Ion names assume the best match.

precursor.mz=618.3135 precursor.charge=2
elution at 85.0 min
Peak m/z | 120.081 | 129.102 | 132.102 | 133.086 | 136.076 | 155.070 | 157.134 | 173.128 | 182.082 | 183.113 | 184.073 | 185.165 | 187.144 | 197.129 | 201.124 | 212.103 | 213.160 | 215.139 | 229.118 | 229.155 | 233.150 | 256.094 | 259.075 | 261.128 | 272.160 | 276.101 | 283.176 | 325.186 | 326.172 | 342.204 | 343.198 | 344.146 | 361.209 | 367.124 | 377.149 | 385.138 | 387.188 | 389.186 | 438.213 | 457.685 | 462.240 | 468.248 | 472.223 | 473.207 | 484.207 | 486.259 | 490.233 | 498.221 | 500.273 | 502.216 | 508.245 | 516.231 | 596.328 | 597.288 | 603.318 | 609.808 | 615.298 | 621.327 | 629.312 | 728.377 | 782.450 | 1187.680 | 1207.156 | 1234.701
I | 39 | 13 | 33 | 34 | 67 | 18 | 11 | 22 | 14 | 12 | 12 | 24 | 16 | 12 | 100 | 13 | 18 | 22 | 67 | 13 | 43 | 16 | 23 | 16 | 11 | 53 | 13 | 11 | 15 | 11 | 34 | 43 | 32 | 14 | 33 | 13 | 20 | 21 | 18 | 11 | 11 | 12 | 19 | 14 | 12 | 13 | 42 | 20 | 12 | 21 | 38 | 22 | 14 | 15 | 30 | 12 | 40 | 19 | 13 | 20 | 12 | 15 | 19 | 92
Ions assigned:
132.102: y1
233.150: y2
361.209: y3
508.245: y4
621.327: y5
229.118: b2
344.146: b3
502.216: b5
615.298: b6
728.377: b7
215.139: y2-H2O
343.198: y3-H2O
490.233: y4-H2O
603.318: y5-H2O
484.207: b5-H2O
597.288: b6-H2O
201.124: a2
261.128: internal LM(ox)
272.160: internal SAL
276.101: internal M(ox)Q
377.149: internal M(ox)QT
387.188: internal DSAL
389.186: internal LM(ox)Q
Assignment: VEDSALLM(ox)QTL
Certainty: 99%
Chemical formula: C52H90N12O20S
Calculated mass: 1234.6115 Da
Backbone bonds with an ion: 8 of 10
Order not fixed by the main ion series: V1-E2, S4-A5

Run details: The biological material was derived from Homo sapiens. The sample: material: primary tumor tissue (colon); clinical group: colorectal adenocarcinoma; extract: HLA class I peptides (W6/32 immunoprecipitation). No protease step here; the peptides were measured undigested. Mass spectrometer used: Orbitrap Ascend.